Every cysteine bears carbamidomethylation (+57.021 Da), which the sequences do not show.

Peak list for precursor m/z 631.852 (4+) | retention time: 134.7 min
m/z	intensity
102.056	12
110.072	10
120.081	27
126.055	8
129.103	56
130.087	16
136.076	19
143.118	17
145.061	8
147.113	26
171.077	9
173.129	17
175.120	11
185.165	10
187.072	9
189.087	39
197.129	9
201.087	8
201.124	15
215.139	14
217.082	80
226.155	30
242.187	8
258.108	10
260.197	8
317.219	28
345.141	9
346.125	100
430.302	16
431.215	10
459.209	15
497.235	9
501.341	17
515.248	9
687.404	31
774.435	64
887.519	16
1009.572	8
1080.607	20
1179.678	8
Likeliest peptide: SEEIPKPSKDGVTVAVISGEALGIK
How sure: 90%
Modifications: none
Intensity explained: 78%
Bonds covered: 11 of 24
Protein's organism: Homo sapiens
Assigned peaks: 346.125 -> b3+; 217.082 -> b2+; 774.435 -> y8+; 129.103 -> y1-H2O+; 189.087 -> a2+; 687.404 -> y7+; 226.155 -> internal PK; 317.219 -> y3+; 147.113 -> y1+; 173.129 -> internal VT-CO; 501.341 -> y5+; 430.302 -> y4+; 887.519 -> y9+; 130.087 -> y1-NH3+; 201.124 -> internal VT; 459.209 -> b4+; 102.056 -> imm. E; 431.215 -> a4+; 258.108 -> internal GEA; 345.141 -> internal SGEA; 187.072 -> internal GE; 145.061 -> internal SG; 242.187 -> y2-H2O+; 260.197 -> y2+; 201.087 -> internal EA

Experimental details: Material from Homo sapiens was analysed. Experimental condition: strain: HUVEC (primary human umbilical vein endothelial cells); material: endothelial cells; extract: cytoplasmic protein fraction; treatment: untreated control; method: Q Exactive, data-dependent acquisition, label-free. Digestion enzyme: trypsin. Dissociation method: HCD.